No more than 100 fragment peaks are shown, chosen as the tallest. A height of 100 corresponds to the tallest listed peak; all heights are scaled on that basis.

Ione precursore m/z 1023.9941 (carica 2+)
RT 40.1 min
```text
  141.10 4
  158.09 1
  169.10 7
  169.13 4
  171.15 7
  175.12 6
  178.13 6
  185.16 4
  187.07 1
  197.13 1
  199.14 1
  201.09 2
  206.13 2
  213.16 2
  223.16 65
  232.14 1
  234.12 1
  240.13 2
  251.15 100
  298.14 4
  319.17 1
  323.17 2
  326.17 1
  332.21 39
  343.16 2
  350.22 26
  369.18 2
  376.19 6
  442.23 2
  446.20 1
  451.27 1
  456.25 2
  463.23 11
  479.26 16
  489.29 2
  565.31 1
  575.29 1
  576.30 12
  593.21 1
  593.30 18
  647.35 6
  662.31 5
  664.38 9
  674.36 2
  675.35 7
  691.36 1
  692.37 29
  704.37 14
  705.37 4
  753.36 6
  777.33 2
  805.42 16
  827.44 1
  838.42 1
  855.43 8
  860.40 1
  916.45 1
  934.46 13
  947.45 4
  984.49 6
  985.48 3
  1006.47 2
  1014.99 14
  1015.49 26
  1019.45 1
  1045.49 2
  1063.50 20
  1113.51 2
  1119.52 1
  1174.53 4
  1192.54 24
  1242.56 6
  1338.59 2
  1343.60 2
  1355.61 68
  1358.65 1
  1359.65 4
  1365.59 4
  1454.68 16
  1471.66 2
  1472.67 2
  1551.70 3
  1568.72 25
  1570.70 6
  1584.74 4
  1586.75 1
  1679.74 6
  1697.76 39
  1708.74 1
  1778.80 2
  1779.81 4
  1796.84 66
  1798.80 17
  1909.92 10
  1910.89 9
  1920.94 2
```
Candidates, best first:
#1 HLVENVYEEETGALSGSGR	99%
PTMs: none | Molecular formula: C86H135N25O33 | Theoretical neutral mass: 2045.9654 Da | Mass error: +4.0 ppm | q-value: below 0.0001 | Source protein: Uncharacterized protein (FRAAL4662, Q0RGT2)
Explained peaks: 175.12 is y1; 232.14 is y2; 319.17 is y3; 376.19 is y4; 463.23 is y5; 647.35 is y7; 704.37 is y8; 805.42 is y9; 934.46 is y10; 1063.50 is y11; 1192.54 is y12; 1355.61 is y13; 1454.68 is y14; 1568.72 is y15; 1697.76 is y16; 1796.84 is y17; 1909.92 is y18; 251.15 is b2; 350.22 is b3; 479.26 is b4; 593.30 is b5; 692.37 is b6; 855.43 is b7; 984.49 is b8; 1113.51 is b9; 1242.56 is b10; 1343.60 is b11; 1471.66 is b13; 1584.74 is b14; 158.09 is y1-NH3; 446.20 is y5-NH3; 916.45 is y10-H2O; 1045.49 is y11-H2O; 1174.53 is y12-H2O; 1338.59 is y13-NH3; 1551.70 is y15-NH3; 1679.74 is y16-H2O; 1778.80 is y17-H2O; 1779.81 is y17-NH3; 332.21 is b3-H2O; 575.29 is b5-H2O; 674.36 is b6-H2O; 675.35 is b6-NH3; 1798.80 is b17-NH3; 223.16 is a2; 451.27 is a4; 565.31 is a5; 827.44 is a7; 1014.99 is precursor-H2O++; 1015.49 is precursor-NH3++; 185.16 is LV-CO internal; 213.16 is LV internal; 343.16 is VEN internal; 442.23 is VENV internal; 456.25 is LVEN internal; 1472.67 is b13 isotope

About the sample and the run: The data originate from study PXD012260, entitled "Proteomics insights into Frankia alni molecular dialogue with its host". The sample is from Frankia alni ACN14a. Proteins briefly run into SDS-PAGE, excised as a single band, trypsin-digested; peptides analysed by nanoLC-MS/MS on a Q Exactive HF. Sample details: strain: ACN14a. Proteins were digested with trypsin.